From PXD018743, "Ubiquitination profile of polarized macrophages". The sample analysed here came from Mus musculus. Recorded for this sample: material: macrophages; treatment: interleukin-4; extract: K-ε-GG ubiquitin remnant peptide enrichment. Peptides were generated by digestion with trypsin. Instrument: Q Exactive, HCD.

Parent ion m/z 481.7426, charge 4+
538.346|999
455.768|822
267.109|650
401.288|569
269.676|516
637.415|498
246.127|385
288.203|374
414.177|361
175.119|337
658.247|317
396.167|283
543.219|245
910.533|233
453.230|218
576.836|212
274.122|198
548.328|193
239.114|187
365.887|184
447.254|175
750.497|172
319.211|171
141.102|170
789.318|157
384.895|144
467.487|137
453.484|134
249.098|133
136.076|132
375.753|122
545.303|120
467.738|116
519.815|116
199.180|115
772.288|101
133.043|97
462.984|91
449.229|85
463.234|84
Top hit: HEFEDNK[GG]C[Carbamidomethyl]LVHILR
Probability: 99%
PTMs: a diglycine remnant of ubiquitin on K7 and carbamidomethylation on C8
Formula: C83H130N26O25S
Calculated monoisotopic mass: 1922.9421 Da
Precursor mass error: -0.4 ppm
Intensity explained: 80%
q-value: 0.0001
Protein: C3H1-type domain-containing protein (Zc3h7a, Q3UBH9)
Organism: Mus musculus
Neutral mass: 1922.941 Da
Stretches of unproven order: H1-E2
Assignments:
m/z 133.043: immonium C(cam)
m/z 175.119: y1
m/z 239.114: a2
m/z 246.127: int(C[Carbamidomethyl]L-CO)
m/z 249.098: b2-H2O
m/z 267.109: b2
m/z 269.676: y4(2+)
m/z 274.122: int(C[Carbamidomethyl]L)
m/z 288.203: y2
m/z 319.211: y5(2+)
m/z 375.753: y6(2+)
m/z 384.895: y8(3+)
m/z 396.167: b3-H2O
m/z 401.288: y3
m/z 414.177: b3
m/z 447.254: y7-NH3(2+)
m/z 455.768: y7(2+)
m/z 538.346: y4
m/z 543.219: b4
m/z 576.836: y8(2+)
m/z 637.415: y5
m/z 658.247: b5
m/z 750.497: y6
m/z 772.288: b6
m/z 910.533: y7